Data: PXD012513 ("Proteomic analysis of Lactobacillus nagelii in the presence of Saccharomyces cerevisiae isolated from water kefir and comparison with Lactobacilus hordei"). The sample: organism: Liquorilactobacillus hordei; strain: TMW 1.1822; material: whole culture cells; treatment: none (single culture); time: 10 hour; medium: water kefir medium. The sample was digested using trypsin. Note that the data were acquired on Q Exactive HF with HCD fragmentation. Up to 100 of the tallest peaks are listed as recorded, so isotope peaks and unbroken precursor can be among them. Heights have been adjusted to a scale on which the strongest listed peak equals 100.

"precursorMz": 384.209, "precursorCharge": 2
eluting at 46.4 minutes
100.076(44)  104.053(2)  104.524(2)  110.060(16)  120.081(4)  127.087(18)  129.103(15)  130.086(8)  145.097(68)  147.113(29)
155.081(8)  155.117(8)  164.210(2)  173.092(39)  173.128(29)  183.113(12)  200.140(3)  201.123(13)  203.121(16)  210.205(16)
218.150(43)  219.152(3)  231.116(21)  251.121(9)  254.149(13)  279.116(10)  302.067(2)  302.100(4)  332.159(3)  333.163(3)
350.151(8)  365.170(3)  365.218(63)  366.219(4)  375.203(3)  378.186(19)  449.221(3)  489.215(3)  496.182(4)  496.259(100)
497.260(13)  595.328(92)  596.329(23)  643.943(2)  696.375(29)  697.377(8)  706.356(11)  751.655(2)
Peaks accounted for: 147.113 y1; 218.150 y2; 365.218 y3; 496.259 y4; 595.328 y5; 696.375 y6; 173.092 b2; 129.103 y1-H2O; 130.086 y1-NH3; 200.140 y2-H2O; 201.123 y2-NH3; 155.081 b2-H2O; 254.149 b3-H2O; 145.097 a2; 375.203 prec-H2O++; 203.121 int VM-CO; 231.116 int VM; 251.121 int MF-CO; 279.116 int MF; 350.151 int MFA; 378.186 int VMF; 449.221 int VMFA; 104.053 immonium M; 120.081 immonium F; 219.152 y2 iso1; 366.219 y3 iso1; 497.260 y4 iso1; 596.329 y5 iso1; 697.377 y6 iso1
Match: ATVMFAK (confidence 99%)
Mods: none | Intensity explained: 78% | Precursor neutral mass: 766.403 Da | Stretches of unproven order: none